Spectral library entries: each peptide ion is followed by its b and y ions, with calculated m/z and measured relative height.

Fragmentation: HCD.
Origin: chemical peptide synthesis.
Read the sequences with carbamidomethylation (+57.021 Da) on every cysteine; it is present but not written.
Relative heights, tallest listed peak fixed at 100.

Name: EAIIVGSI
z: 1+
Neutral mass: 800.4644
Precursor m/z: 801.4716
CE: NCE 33
MZ	norm. int. [%]	Annotation
314.17	100	b3
201.09	42	b2
427.26	32	b4
219.13	8	y2
276.16	7	y3
375.22	6	y4
132.10	3	y1
488.31	3	y5
526.32	3	b5
583.34	2	b6
$$$$

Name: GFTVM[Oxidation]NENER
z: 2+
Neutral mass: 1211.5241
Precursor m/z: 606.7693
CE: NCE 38
MZ	norm. int. [%]	Annotation
661.29	100	y5
205.10	85	b2
808.33	77	y6
306.14	58	b3
175.12	50	y1
418.20	48	y3
547.25	28	y4
907.39	18	y7
304.16	17	y2
1008.44	12	y8
404.67	10	y6++
454.20	5	y7++
$$$$

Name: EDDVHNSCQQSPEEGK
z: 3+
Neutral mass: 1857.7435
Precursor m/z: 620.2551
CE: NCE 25
MZ	norm. int. [%]	Annotation
646.30	100	y6
559.27	86	y5
774.36	42	y7
607.23	19	b10++
280.14	16	y5++
650.75	16	b11++
204.13	14	y2
543.20	14	b9++
902.42	14	y8
807.84	12	y14++
323.66	11	y6++
333.18	8	y3
957.34	8	b8
451.71	7	y8++
479.17	7	b8++
700.80	7	y12++
387.69	6	y7++
865.36	6	y15++
1085.40	6	b9
245.08	5	b2
531.73	5	y9++
750.33	5	y13++
797.31	5	b7
462.22	4	y4
596.23	3	b5
632.27	2	y11++
710.27	2	b6
1213.45	2	b10
360.10	1	b3
856.83	1	b15++
1300.49	1	b11
$$$$

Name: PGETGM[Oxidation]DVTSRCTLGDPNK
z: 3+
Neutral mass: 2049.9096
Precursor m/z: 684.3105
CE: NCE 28
MZ	norm. int. [%]	Annotation
847.36	100	b16++
358.21	81	y3
977.44	27	y18++
884.40	15	y16++
284.12	12	b3
674.34	12	y12++
833.88	12	y15++
948.92	12	y17++
147.11	8	y1
155.08	8	b2
385.17	8	b4
261.16	4	y2
704.26	4	b7
761.34	4	b14++
952.91	4	b18++
$$$$

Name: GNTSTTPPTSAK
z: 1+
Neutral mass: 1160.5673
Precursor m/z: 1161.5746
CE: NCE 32
MZ	norm. int. [%]	Annotation
600.34	100	y6
701.38	8	y7
503.28	5	y5
802.43	3	y8
273.12	2	b3
889.46	2	y9
562.25	1	b6
990.51	1	y10
$$$$

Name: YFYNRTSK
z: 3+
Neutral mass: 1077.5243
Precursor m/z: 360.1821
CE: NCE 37
MZ	norm. int. [%]	Annotation
605.34	100	y5
768.40	58	y6
147.11	24	y1
234.14	16	y2
384.70	15	y6++
335.19	14	y3
491.29	14	y4
303.17	6	y5++
311.14	6	b2
458.24	4	y7++
423.20	1	b6++
474.20	1	b3
$$$$

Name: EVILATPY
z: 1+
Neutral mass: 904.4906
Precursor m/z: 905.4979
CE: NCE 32
MZ	norm. int. [%]	Annotation
342.20	100	b3
279.13	92	y2
229.12	80	b2
455.29	43	b4
380.18	32	y3
526.32	23	b5
627.37	8	b6
182.08	7	y1
$$$$

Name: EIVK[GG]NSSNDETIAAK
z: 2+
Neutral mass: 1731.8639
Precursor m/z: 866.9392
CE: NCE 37
MZ	norm. int. [%]	Annotation
289.19	100	y3
243.13	88	b2
1149.54	84	y11
1035.50	74	y10
218.15	64	y2
147.11	53	y1
948.46	41	y9
402.27	39	y4
503.32	37	y5
632.36	21	y6
1391.68	20	y12
747.39	14	y7
861.43	14	y8
696.34	7	y12++
$$$$

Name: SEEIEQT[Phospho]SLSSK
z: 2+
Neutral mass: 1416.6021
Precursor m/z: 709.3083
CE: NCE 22
MZ	norm. int. [%]	Annotation
959.41	100	y8
346.12	86	b3
601.27	72	y10++
1072.49	72	y9
217.08	60	b2
321.18	45	y3
459.21	45	b4
1201.53	45	y10
830.37	37	y7
588.25	27	b5
234.14	21	y2
702.31	20	y6
1097.44	11	b9
716.31	10	b6
147.11	6	y1
$$$$